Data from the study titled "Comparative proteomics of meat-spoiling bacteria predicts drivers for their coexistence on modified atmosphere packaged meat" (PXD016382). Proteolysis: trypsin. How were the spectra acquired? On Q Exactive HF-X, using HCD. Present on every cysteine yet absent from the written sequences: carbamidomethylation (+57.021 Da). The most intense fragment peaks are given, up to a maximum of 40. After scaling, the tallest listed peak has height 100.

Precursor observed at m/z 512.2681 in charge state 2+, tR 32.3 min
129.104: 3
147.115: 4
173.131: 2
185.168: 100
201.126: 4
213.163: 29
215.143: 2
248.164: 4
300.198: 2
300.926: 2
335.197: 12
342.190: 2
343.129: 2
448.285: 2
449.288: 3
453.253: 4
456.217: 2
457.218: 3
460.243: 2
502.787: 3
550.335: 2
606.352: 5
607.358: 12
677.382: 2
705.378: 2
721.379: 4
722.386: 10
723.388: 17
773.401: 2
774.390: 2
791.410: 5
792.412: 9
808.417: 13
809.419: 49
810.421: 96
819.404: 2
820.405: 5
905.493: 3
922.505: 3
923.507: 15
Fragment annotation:
y1: 147.115
y4-NH3^2: 201.126
y2: 248.164
y7: 808.417
Possible identities:
#1 TNFENVATK [90%]
Formula: C44H70N12O16
Precursor error: +17.9 ppm
Bond coverage: 3 of 8
Protein: Carbon-nitrogen family hydrolase (CNY62_01700, A0A1D2L762)
Organism: Brochothrix thermosphacta
Observed mass: 1022.522 Da